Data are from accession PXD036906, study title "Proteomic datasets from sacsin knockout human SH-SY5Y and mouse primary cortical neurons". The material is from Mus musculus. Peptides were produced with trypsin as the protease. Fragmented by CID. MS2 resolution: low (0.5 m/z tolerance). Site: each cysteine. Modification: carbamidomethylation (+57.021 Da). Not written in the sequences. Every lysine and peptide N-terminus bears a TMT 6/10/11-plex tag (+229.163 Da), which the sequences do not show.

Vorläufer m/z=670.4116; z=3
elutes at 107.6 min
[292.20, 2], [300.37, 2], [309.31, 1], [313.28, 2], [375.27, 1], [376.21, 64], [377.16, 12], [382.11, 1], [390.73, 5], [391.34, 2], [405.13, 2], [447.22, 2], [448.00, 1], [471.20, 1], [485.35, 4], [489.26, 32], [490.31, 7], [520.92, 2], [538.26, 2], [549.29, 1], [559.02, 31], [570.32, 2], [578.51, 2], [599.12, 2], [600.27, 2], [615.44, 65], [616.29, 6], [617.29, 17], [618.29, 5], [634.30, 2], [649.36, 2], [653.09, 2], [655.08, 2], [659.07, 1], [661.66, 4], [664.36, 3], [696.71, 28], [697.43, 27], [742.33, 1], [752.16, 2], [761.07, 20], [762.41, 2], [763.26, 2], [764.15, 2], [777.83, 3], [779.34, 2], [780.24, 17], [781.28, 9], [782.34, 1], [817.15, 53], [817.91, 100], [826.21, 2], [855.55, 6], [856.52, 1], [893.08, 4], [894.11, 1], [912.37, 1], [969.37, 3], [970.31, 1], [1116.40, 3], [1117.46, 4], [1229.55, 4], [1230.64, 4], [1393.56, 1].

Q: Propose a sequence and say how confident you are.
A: LNLTALGGFLYQLK, probability 0.99

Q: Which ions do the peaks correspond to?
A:
376.21	y1
377.16	y1 isotope
390.73	y4 2+
485.35	b8 2+
489.26	y2
490.31	y2 isotope
559.02	b9 2+
615.44	b10 2+
617.29	y3
618.29	y3 isotope
664.36	prec-H2O 3+
696.71	b11 2+
761.07	b12 2+
763.26	y4-NH3
780.24	y4
781.28	y4 isotope
817.91	b13 2+
855.55	b6
856.52	b6 isotope
969.37	b8
970.31	b8 isotope
1116.40	b9
1229.55	b10
1230.64	b10 isotope